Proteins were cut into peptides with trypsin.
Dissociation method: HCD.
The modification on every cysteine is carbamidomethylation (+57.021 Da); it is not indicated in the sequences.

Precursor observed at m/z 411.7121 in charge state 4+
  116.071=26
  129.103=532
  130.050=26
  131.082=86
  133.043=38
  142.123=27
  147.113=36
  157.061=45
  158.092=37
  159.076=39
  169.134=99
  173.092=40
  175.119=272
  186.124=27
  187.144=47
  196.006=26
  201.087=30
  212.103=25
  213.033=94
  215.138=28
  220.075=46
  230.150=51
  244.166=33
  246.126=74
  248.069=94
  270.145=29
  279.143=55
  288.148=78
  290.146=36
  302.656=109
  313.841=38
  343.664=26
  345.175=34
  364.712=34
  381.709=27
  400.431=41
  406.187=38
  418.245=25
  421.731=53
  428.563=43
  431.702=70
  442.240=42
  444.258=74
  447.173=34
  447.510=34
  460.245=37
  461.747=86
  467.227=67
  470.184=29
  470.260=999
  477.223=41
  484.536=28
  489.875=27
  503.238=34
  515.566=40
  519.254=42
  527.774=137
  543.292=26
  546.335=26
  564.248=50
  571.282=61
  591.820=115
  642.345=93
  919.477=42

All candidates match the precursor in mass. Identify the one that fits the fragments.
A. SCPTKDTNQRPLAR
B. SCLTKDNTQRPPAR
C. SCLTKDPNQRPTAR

The answer is C. The b and y ion matches total 2 for A, 8 for B and 11 for C.

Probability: 99%
Assignments: Imm-C(cam) 133.043 | y1-NH3 158.092 | TA internal 173.092 | y1 175.119 | LT-CO internal 187.144 | PN internal 212.103 | LT internal 215.138 | a2 220.075 | TK internal 230.150 | b2 248.069 | PTA internal 270.145 | y8+++ 313.841 | TKD internal 345.175 | y6++ 364.712 | y7++ 421.731 | y11+++ 428.563 | y4 444.258 | y8-NH3++ 461.747 | y8++ 470.260 | y9-NH3++ 519.254 | y9++ 527.774 | y10++ 591.820 | y11++ 642.345